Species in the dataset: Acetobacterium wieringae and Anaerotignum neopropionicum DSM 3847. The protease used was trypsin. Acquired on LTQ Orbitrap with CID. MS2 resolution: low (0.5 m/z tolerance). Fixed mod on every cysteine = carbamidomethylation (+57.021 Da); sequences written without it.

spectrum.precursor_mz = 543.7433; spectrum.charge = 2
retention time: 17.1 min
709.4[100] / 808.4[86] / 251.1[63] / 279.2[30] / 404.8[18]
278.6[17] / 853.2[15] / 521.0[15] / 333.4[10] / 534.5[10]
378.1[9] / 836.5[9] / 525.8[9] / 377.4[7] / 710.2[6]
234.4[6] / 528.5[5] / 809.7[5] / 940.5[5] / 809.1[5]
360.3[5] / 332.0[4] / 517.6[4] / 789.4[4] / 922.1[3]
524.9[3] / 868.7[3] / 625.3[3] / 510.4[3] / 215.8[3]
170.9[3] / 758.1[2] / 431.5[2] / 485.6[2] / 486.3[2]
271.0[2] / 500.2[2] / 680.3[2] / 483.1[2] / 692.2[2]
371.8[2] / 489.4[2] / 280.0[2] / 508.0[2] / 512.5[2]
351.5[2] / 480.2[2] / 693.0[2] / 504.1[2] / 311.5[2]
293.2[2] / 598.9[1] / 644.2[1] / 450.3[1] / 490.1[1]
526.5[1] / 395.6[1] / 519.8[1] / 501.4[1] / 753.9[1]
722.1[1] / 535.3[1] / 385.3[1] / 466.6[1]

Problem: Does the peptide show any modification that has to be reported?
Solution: None to report.

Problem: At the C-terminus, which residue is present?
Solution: Lysine, K.

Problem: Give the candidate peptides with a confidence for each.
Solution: DYVCSEVSK - near certain, 99%

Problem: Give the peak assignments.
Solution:
251.1,a2
279.2,b2
333.4,y3
360.3,b3-H2O
378.1,b3
404.8,y7++
534.5,precursor-H2O++
625.3,b5
709.4,y6
710.2,y6 M+1
808.4,y7
853.2,b7
940.5,b8

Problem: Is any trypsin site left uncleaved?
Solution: There are none.

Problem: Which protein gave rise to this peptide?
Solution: 6,7-dimethyl-8-ribityllumazine synthase (ribH, A0A136WC17, Anaerotignum neopropionicum), residues 90 to 98; number of other genes with the same peptide: 1.